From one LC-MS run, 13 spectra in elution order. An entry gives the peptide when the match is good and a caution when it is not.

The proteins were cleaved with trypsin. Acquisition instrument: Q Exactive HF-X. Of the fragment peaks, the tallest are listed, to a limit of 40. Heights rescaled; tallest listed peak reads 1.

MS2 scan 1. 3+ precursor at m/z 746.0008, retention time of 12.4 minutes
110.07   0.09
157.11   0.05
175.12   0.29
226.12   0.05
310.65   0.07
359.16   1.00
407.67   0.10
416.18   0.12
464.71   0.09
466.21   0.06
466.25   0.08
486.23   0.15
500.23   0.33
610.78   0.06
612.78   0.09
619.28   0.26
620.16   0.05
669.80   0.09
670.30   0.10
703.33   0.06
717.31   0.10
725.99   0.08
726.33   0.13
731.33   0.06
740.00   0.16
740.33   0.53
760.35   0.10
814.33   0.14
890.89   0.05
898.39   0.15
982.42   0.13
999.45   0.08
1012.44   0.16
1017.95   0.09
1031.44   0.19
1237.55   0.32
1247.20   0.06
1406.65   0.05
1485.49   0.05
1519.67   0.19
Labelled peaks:
110.07  H immonium
157.11  b2++
175.12  y1
226.12  int(PQ)
359.16  b5++
407.67  b6-NH3++
416.18  b6++
464.71  b7++
466.25  y4
500.23  b8++
610.78  y12-NH3++
612.78  b10++
619.28  y12++
669.80  b11++
670.30  b11++ 13C
703.33  y14++
717.31  b5
740.00  precursor-H2O+++
740.33  precursor-NH3+++
760.35  y15++
814.33  b6-NH3
898.39  y9
982.42  b8-NH3
999.45  b8
1012.44  y10
1031.44  b19++
1237.55  y12
1519.67  y15
Suggested sequence: RREC(+57.02)N(+0.98)NPAPQNGGASC(+57.02)PGHR (probable)
Order taken from the database: E3-N5, P9-Q10, G12-C16, P17-H19

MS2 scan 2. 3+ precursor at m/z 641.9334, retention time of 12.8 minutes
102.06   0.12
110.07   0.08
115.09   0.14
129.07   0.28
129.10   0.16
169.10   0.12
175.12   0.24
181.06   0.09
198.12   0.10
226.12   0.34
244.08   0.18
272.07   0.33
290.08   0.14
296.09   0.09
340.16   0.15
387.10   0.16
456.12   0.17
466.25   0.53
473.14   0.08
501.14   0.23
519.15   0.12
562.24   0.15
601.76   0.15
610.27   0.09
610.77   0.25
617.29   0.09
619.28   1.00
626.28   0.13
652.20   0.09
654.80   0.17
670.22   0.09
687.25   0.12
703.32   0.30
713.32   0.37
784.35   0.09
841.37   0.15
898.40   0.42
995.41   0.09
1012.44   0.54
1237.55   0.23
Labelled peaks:
102.06  a1
110.07  H immonium
129.07  int(GA)
169.10  int(PA)
175.12  y1
198.12  int(PQ-CO)
226.12  int(PQ)
272.07  b2-H2O
290.08  b2
340.16  int(PQN)
387.10  b3-H2O
466.25  y4
501.14  b4-H2O
519.15  b4
562.24  y11-NH3++
610.27  y12-H2O++
610.77  y12-NH3++
619.28  y12++
626.28  y5
654.80  y13++
670.22  b6-NH3
687.25  b6
703.32  y14++
713.32  y6
784.35  y7
841.37  y8
898.40  y9
995.41  y10-NH3
1012.44  y10
1237.55  y12
Suggested sequence: EC(+57.02)N(+0.98)NPAPQNGGASC(+57.02)PGHR (likely) or EC(+57.02)NN(+0.98)PAPQNGGASC(+57.02)PGHR (unlikely)
The peaks do not settle the modification site.

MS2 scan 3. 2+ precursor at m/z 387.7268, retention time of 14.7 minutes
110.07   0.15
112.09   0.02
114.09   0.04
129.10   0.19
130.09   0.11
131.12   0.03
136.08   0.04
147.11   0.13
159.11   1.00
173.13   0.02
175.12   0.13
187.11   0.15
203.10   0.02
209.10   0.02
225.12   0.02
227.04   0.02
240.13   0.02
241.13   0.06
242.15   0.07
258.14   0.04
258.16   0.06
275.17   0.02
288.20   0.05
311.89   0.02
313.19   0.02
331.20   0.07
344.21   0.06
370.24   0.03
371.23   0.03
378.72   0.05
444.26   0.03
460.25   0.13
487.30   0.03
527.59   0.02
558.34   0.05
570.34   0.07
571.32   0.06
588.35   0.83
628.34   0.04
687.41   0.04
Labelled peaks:
112.09  R-NH3 immonium
129.10  y1-H2O
130.09  y1-NH3
147.11  y1
159.11  a2
187.11  b2
258.16  int(TR)
313.19  y3-H2O
331.20  y3
344.21  y6++
378.72  precursor-H2O++
444.26  b4
487.30  y4
570.34  y5-H2O
571.32  y5-NH3
588.35  y5
628.34  b6
687.41  y6
Suggested sequence: SVTRPSK (confident)
Peptide ends: one end was not made by the enzyme | Order taken from the database: P5-S6

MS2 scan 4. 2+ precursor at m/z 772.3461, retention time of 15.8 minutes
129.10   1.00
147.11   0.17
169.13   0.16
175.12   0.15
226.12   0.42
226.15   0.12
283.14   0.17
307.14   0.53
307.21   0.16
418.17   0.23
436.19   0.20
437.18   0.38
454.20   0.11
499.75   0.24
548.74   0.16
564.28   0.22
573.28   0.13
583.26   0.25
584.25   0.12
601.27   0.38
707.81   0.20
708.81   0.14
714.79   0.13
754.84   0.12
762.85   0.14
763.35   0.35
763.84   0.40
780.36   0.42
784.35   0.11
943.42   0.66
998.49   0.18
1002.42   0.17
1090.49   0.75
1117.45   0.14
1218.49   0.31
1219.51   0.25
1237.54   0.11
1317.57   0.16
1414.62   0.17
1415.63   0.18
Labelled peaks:
129.10  y1-H2O
147.11  y1
307.14  y2
418.17  y3-H2O
436.19  y3
437.18  b5-NH3
454.20  b5
564.28  y4
573.28  a6
583.26  b6-H2O
584.25  b6-NH3
601.27  b6
763.35  precursor-H2O++
780.36  y6
943.42  y7
1090.49  y8
1237.54  b11
Suggested sequence: GN(-17.03)GNKFYSEKEC(+57.02)K (unlikely) or GNGN(-17.03)KFYSEKEC(+57.02)K (unlikely)
The peaks do not settle the modification site.

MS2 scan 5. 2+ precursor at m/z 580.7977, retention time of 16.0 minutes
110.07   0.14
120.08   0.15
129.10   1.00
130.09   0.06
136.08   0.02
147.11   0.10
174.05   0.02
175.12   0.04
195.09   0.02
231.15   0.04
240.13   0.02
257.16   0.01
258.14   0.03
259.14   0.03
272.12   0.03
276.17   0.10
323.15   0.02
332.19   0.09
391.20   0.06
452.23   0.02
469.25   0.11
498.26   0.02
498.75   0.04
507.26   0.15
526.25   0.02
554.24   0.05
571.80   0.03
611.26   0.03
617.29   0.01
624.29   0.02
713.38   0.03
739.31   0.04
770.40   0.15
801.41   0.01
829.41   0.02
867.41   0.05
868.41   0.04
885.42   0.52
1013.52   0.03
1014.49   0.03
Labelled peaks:
110.07  H immonium
120.08  F immonium
129.10  y1-H2O
130.09  y1-NH3
147.11  y1
195.09  int(HG)
257.16  y2-H2O
258.14  y2-NH3
259.14  b2-NH3
276.17  b2
323.15  int(HGQ)
332.19  y3
391.20  b3
452.23  y4-NH3
469.25  y4
498.75  y9-NH3++
507.26  y9++
571.80  precursor-H2O++
713.38  y6
770.40  y7
801.41  a7
829.41  b7
885.42  y8
1013.52  y9
1014.49  b9
Suggested sequence: FKN(+0.98)GMLHGQK (confident)
Order taken from the database: M5-L6, G8-Q9

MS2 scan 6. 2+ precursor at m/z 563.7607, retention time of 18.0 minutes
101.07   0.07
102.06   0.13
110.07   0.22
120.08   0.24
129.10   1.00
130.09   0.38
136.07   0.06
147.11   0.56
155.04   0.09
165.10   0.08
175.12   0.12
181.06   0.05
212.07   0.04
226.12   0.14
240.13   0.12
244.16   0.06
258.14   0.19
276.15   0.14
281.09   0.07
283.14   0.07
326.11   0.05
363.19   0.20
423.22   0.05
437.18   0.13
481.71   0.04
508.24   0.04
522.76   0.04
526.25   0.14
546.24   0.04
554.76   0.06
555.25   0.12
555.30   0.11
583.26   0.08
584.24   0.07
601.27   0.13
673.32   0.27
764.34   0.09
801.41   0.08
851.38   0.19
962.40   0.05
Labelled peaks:
102.06  E immonium
120.08  F immonium
129.10  y1-H2O
130.09  y1-NH3
136.07  Y immonium
147.11  y1
155.04  b2
212.07  b3
258.14  y2-H2O
276.15  y2
326.11  b4
363.19  y3
437.18  b5-NH3
508.24  y4-H2O
526.25  y4
554.76  precursor-H2O++
555.25  precursor-NH3++
583.26  b6-H2O
584.24  b6-NH3
601.27  b6
673.32  y5
764.34  b7
801.41  y6
962.40  b9-H2O
Suggested sequence: GN(-17.03)GNKFYSEK (likely) or GNGN(-17.03)KFYSEK (unlikely)
The peaks do not settle the modification site.

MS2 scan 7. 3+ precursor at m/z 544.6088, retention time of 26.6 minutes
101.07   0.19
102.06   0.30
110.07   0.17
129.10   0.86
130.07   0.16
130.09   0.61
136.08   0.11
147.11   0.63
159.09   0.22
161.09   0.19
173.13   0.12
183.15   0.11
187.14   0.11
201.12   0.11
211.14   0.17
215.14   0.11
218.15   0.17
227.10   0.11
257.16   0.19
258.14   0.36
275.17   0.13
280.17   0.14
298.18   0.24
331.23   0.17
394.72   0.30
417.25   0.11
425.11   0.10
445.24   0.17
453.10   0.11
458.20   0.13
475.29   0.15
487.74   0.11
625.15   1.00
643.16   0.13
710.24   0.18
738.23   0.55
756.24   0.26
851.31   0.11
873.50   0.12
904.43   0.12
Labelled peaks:
101.07  Q immonium
102.06  E immonium
159.09  W immonium
904.43  y7
Suggested sequence: WSPEVKDVQC(+57.02)VQR picked at isotope +1 (possible) or MMQAEETPKTPLQK (unlikely)
The evidence is split between these peptides.

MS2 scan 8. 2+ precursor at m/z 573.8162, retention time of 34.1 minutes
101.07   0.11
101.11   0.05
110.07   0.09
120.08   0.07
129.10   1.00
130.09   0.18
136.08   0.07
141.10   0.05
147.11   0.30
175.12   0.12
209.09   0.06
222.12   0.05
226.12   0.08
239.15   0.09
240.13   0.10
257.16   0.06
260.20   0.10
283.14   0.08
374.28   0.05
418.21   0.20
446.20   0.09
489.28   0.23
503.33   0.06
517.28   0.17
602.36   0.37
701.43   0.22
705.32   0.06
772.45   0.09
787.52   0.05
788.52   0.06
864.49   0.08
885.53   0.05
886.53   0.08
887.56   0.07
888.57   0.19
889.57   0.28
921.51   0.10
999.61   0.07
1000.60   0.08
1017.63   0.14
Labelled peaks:
101.11  a1
136.08  Y immonium
175.12  y1
209.09  b2-NH3
226.12  b2
283.14  b3
418.21  a4
446.20  b4
489.28  y4
602.36  y5
701.43  y6
864.49  y7
921.51  y8
Suggested sequence: KD(-18.01)GYVLSLNR (probable)
Order taken from the database: K1-D2, S7-N9

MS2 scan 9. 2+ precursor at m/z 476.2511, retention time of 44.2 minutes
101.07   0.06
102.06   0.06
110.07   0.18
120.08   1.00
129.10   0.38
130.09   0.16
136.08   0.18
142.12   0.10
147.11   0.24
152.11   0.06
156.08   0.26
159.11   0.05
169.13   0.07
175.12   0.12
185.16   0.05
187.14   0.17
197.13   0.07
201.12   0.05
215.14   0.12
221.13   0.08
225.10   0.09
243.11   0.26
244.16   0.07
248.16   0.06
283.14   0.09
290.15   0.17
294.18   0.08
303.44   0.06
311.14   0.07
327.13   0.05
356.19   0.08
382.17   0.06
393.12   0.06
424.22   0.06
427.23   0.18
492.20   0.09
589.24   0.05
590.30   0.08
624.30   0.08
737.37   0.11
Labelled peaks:
110.07  H immonium
120.08  F immonium
136.08  Y immonium
156.08  y1
187.14  a2
197.13  b2-H2O
201.12  int(LS)
215.14  b2
225.10  y2-H2O
243.11  y2
283.14  int(FY-CO)
311.14  int(FY)
356.19  y3
382.17  int(FYA)
427.23  y4
590.30  y5
737.37  y6
Suggested sequence: LTFYALSH (confident)
Peptide ends: one end was not made by the enzyme | Order taken from the database: L1-T2

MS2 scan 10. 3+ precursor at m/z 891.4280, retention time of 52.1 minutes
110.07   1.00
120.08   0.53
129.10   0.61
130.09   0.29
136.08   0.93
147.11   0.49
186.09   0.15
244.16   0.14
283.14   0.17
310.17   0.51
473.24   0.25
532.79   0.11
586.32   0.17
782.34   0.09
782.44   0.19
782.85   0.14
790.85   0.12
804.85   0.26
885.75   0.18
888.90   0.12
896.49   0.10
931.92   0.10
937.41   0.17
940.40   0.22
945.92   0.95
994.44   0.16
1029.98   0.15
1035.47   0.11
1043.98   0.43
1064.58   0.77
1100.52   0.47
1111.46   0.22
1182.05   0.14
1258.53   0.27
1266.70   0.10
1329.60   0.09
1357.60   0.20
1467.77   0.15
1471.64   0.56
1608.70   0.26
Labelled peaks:
110.07  H immonium
120.08  F immonium
129.10  y1-H2O
130.09  y1-NH3
136.08  Y immonium
147.11  y1
186.09  int(AN)
283.14  int(PAN)
310.17  y2
473.24  y3
532.79  y9++
586.32  y4
782.44  y6
804.85  b14++
885.75  precursor-NH3+++
888.90  b16++
896.49  y7
937.41  b17-NH3++
940.40  b8
945.92  b17++
994.44  b18++
1035.47  b19-NH3++
1043.98  b19++
1064.58  y9
1100.52  b20++
1111.46  b10
1182.05  b21++
1258.53  b11
1329.60  a12
1357.60  b12
1471.64  b13
1608.70  b14
Suggested sequence: C(+39.99)PFPSRPDNGFVNHPANPVLYYK (likely)

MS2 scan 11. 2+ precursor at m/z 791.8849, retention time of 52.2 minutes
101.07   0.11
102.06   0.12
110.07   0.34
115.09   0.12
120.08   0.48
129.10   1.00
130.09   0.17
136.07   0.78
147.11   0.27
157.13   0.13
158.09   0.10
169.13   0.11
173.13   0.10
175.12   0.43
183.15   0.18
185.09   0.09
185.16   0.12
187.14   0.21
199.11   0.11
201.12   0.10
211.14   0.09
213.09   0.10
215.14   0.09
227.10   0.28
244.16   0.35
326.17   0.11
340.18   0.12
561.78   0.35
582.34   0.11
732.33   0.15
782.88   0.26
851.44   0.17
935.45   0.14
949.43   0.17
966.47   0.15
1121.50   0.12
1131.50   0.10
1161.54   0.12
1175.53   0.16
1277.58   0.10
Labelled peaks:
101.07  Q immonium
120.08  F immonium
158.09  y1-NH3
175.12  y1
561.78  y9++
732.33  b6
782.88  precursor-H2O++
851.44  y7
949.43  y8-NH3
966.47  y8
1121.50  b9
1277.58  y11-NH3
Suggested sequence: (+27.99)-FLGDRDFNQLSSR (unlikely)

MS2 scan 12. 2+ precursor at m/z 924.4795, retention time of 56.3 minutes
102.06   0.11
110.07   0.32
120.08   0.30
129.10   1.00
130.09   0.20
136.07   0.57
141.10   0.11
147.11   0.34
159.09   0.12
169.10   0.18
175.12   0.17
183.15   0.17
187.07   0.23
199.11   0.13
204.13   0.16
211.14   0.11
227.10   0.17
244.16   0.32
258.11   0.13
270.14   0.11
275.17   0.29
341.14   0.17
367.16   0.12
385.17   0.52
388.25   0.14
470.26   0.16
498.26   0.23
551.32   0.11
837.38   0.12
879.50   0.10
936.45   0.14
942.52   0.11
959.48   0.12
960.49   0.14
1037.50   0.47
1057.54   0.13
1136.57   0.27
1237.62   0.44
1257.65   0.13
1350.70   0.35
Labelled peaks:
102.06  E immonium
120.08  F immonium
141.10  a2
169.10  b2
175.12  y1
270.14  b3
367.16  b4-H2O
385.17  b4
470.26  a5
498.26  b5
837.38  y7
936.45  y8
1037.50  y9
1136.57  y10
1237.62  y11
1350.70  y12
Suggested sequence: PATDILTVTVENSQGFR (confident)
Order taken from the database: P1-A2, E11-F16

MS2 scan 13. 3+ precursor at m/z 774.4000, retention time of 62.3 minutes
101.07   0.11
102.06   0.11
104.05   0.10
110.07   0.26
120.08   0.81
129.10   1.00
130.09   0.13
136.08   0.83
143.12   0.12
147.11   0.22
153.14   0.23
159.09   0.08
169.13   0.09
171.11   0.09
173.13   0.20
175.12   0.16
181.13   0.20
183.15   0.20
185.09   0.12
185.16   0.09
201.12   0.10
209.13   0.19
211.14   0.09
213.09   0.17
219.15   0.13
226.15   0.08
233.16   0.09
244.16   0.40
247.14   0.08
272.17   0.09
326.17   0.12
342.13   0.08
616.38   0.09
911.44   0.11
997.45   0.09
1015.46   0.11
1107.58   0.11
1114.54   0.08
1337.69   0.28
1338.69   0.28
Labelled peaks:
102.06  E immonium
110.07  H immonium
120.08  F immonium
129.10  y1-H2O
130.09  y1-NH3
147.11  y1
159.09  W immonium
997.45  b9-H2O
1015.46  b9
1107.58  y9
1114.54  b10
Suggested sequence: ALLHC(+57.02)EGSFVVDVIDFKGWK picked at isotope +1 (possible)